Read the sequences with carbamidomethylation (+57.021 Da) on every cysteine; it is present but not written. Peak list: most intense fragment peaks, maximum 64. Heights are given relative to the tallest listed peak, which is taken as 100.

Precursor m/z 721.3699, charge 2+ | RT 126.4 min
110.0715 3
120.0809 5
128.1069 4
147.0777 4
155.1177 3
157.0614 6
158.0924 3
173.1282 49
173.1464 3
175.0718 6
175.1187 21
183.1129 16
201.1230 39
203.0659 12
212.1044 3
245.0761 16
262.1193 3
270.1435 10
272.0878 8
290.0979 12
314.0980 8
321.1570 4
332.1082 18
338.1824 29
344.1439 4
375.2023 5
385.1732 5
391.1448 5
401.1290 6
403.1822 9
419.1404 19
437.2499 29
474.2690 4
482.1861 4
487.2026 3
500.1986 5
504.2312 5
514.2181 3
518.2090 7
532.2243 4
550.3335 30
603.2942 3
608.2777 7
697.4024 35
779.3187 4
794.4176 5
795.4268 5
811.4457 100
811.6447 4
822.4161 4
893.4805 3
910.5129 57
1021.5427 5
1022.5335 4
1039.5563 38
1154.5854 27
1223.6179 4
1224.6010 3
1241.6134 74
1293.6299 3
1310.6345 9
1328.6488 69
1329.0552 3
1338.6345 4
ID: ISSDEVNFLVYR [very high]
Chemical formula: C65H100N16O21
Precursor error: +0.2 ppm
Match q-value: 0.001
Measured neutral mass: 1440.725 Da
Residues whose order the peaks leave open: none
Ions assigned:
y6 811.4457
y10 1241.6134
y11 1328.6488
y7 910.5129
a2 173.1282
b2 201.1230
y8 1039.5563
y5 697.4024
y4 550.3335
y3 437.2499
y2 338.1824
y9 1154.5854
y1 175.1187
int. SSDE 419.1404
int. SDE 332.1082
b2-H2O 183.1129
int. DE 245.0761
int. SD 203.0659
int. SSD 290.0979
b3-H2O 270.1435
b4 403.1822
y11-H2O 1310.6345
int. SDE-H2O 314.0980
int. SSD-H2O 272.0878
int. SS-H2O 157.0614
int. SS 175.0718
b4-H2O 385.1732
y8-H2O 1021.5427
int. NFL 375.2023
a5 504.2312
y6-NH3+i 795.4268
y6-NH3 794.4176
imm F 120.0809
int. DEV 344.1439
y8-NH3 1022.5335
y2-NH3 321.1570
int. SS-CO 147.0777
b5 532.2243
int. VNFL 474.2690
int. NF 262.1193
b5-H2O 514.2181
y7-NH3 893.4805
y1-NH3 158.0924

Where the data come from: The sample was obtained from Mus musculus. Sample details: strain: Flp-In T-REx 293; material: cells; genotype: TBLR1 knockout; treatment: bait: wild-type TBLR1-mCherry. Protease: trypsin. Frag. method: HCD.